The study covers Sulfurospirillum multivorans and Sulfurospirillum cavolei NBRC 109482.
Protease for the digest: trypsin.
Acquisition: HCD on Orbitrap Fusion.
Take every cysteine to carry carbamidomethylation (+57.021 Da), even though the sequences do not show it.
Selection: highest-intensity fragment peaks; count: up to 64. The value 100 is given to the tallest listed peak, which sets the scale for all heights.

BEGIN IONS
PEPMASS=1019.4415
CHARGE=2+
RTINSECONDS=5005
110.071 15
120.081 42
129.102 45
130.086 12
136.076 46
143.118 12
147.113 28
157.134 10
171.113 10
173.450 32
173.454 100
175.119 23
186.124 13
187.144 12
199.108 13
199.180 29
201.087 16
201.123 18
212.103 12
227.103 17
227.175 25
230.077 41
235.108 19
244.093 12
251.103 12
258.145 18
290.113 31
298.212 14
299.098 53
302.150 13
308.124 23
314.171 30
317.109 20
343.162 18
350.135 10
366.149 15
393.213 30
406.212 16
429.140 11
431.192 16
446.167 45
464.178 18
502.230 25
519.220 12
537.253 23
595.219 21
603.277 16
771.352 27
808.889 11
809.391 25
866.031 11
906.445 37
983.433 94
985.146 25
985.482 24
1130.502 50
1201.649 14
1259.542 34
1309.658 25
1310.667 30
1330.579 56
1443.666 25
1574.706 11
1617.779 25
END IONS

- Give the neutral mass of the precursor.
  Mass (neutral) 2036.868 Da, computed as (m/z − 1.00728) × 2.

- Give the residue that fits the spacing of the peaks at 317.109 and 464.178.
  The difference is 147.069, which corresponds to phenylalanine (F), residue mass 147.068.

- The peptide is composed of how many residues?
  17 residues long.

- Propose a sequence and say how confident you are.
  #1 NDSFMLAEFPDSFMMQK [99%]

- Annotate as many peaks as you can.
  {"120.081": "imm F", "129.102": "y1-H2O+", "130.086": "y1-NH3+", "147.113": "y1+", "230.077": "b2+", "258.145": "y2-NH3+", "299.098": "b3-H2O+", "314.171": "internal LAE", "317.109": "b3+", "350.135": "internal DSF", "366.149": "internal SFM", "406.212": "y3+", "446.167": "b4-H2O+", "464.178": "b4+", "537.253": "y4+", "595.219": "b5+", "771.352": "y6+", "983.433": "y8+", "1130.502": "y9+", "1259.542": "y10+", "1330.579": "y11+", "1443.666": "y12+", "1574.706": "y13+"}

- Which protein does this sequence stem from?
  Biopolymer transport protein ExbD-like (SMUL_0690, A0AA86AKK1, Sulfurospirillum multivorans), residues 71 to 87.